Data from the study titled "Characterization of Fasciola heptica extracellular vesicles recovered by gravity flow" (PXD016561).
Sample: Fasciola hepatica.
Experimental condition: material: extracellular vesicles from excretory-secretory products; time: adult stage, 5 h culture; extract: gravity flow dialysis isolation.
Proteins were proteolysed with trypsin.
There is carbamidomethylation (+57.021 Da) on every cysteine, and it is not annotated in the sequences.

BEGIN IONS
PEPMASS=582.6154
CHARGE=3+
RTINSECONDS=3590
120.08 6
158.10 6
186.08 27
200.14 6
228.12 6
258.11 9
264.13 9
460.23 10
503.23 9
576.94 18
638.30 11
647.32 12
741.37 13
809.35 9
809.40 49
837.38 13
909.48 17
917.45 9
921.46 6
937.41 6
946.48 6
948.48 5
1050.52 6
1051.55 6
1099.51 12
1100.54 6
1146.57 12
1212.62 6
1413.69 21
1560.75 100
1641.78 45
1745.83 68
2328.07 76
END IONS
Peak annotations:
741.37  y7
1099.51  y10 +DKD
1212.62  y11 +I
1413.69  y13 +NS
1560.75  y14 +F
186.08  b2 +NA
647.32  b6
503.23  b9(2+) +DKD
576.94  prec-NH3(3+)
1745.83  prec
120.08  imm F
Proposed peptide: NAFNSIDKDSSGYLSK - 90%
Mods: none | Calculated mass: 1744.8268 Da | Precursor error: -1.4 ppm | Share of listed intensity explained: 47% | Backbone bonds with an ion: 5 of 15 | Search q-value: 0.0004 | Protein: Calcium-binding protein (D915_002139, A0A4E0RE94) | Position in protein: 147-162 | Measured neutral mass: 1744.824 Da